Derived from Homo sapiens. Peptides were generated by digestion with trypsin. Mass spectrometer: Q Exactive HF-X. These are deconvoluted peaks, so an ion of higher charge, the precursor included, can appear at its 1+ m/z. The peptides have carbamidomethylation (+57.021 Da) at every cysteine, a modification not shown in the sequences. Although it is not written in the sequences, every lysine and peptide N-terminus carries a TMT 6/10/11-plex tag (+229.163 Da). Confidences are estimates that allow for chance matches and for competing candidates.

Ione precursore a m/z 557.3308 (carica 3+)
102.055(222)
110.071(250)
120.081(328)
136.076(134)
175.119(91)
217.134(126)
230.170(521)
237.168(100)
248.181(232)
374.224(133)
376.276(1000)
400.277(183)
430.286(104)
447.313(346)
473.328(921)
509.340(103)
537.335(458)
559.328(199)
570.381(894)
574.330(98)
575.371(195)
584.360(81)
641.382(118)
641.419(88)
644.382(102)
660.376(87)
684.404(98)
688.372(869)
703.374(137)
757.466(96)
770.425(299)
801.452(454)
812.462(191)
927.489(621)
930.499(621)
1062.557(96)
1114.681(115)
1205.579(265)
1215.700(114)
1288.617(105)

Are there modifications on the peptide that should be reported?
No modifications to list.

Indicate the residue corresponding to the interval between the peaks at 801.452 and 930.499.
The gap amounts to 129.047; the matching residue is glutamate (E) at residue mass 129.043.

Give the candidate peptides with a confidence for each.
SIEEIEVAPPK (prob. 99%)

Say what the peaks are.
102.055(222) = E immonium
110.071(250) = none
120.081(328) = none
136.076(134) = none
175.119(91) = none
217.134(126) = none
230.170(521) = cleaved tag
237.168(100) = y2 2+
248.181(232) = none
374.224(133) = none
376.276(1000) = y1
400.277(183) = none
430.286(104) = b2
447.313(346) = none
473.328(921) = y2
509.340(103) = none
537.335(458) = none
559.328(199) = b3
570.381(894) = y3
574.330(98) = none
575.371(195) = none
584.360(81) = none
641.382(118) = none
641.419(88) = y4
644.382(102) = none
660.376(87) = a4
684.404(98) = none
688.372(869) = b4
703.374(137) = none
757.466(96) = none
770.425(299) = none
801.452(454) = b5
812.462(191) = none
927.489(621) = none
930.499(621) = b6
1062.557(96) = none
1114.681(115) = none
1205.579(265) = none
1215.700(114) = none
1288.617(105) = none

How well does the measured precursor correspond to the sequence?
+0.1 ppm, based on a calculated m/z of 557.3307.